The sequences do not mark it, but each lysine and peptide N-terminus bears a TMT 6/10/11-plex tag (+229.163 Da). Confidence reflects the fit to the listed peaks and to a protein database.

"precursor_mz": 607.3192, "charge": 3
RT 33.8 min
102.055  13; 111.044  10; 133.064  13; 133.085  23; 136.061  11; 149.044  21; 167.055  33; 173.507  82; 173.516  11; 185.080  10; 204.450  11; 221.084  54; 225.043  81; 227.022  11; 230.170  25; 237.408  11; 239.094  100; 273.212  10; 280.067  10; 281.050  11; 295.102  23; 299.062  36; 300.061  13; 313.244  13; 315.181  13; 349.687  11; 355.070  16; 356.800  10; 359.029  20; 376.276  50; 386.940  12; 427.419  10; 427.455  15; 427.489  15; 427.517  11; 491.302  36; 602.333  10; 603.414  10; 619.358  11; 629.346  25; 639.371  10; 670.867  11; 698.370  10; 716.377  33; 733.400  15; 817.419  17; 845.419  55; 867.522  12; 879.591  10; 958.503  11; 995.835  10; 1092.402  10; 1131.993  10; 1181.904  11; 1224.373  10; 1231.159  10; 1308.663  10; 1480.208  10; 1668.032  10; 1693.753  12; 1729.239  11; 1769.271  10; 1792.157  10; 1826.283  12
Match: VGQDSELENQDK
Probability correct: 99%
Elemental formula: C70[13C]8H128N18[15N]2O29; Calculated mass: 1818.9365 Da; Mass error: -0.4 ppm; Share of listed intensity explained: 25%; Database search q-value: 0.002; Organism: Homo sapiens; Order not shown by the fragments: V1-D4
Explained peaks:
102.055  imm. E
230.170  cleaved tag
376.276  y1
491.302  y2
602.333  y3-NH3
619.358  y3
629.346  b4
698.370  b5-H2O
716.377  b5
733.400  y4
817.419  a6
845.419  b6
958.503  b7

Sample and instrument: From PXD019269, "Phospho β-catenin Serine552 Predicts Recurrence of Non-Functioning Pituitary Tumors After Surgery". The sample analysed here came from Homo sapiens. Phosphoproteomic comparison of non-functioning pituitary neuroendocrine tumours grouped as non-invasive/non-recurrent, invasive and recurrent, aiming to find phosphorylation markers of recurrence after surgery. Tumour lysates were pooled per subgroup, TMT 4-plex labelled, combined, fractionated into 12 fractions and each fraction run in duplicate. SDS lysis of frozen tumour tissue, pooling per subgroup, trypsin digestion, TMT 4-plex labelling, basic pH RP fractionation into 12 fractions, TiO2 phosphopeptide enrichment; nanoLC-MS/MS on Orbitrap Fusion/Velos, HCD, data-dependent. Conditions of this sample: material: pituitary tumour tissue; clinical group: non-functioning pituitary tumour; extract: TiO2 phosphopeptide enrichment; tmt channels: non-invasive/non-recurrent (126), invasive (127, 129), recurrent (130); fraction: bRPLC fraction 10. The enzyme used for digestion was trypsin. The method of fragmentation was HCD.